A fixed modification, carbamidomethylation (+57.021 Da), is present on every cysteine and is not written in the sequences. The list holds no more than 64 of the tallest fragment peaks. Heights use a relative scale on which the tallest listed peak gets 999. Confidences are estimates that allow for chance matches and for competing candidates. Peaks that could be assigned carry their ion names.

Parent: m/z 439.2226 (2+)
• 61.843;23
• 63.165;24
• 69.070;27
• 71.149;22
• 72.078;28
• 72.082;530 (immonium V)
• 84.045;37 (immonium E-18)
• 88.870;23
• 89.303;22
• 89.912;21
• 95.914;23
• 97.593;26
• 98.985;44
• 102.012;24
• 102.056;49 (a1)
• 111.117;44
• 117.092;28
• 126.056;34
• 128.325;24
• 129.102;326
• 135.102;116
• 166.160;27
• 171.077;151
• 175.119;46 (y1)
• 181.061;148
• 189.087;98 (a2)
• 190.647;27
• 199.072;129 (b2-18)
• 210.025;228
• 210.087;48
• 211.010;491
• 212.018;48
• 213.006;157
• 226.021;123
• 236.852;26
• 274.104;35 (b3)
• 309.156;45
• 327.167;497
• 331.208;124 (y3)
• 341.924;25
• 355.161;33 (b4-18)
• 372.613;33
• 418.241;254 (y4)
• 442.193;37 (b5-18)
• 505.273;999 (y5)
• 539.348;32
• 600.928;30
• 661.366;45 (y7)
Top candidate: ESGVSSGVR
Certainty: very high
Theoretical neutral mass: 876.4301 Da
Error: +0.6 ppm
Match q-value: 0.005
Source protein: Alanine--tRNA ligase (alaS, P56452)
Organism: Helicobacter pylori
Residues the ladder does not order: E1-S2, G7-V8

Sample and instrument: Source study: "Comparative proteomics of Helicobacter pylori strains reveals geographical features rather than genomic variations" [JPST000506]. The sample: organism: Helicobacter pylori. Protein digestion was performed with trypsin.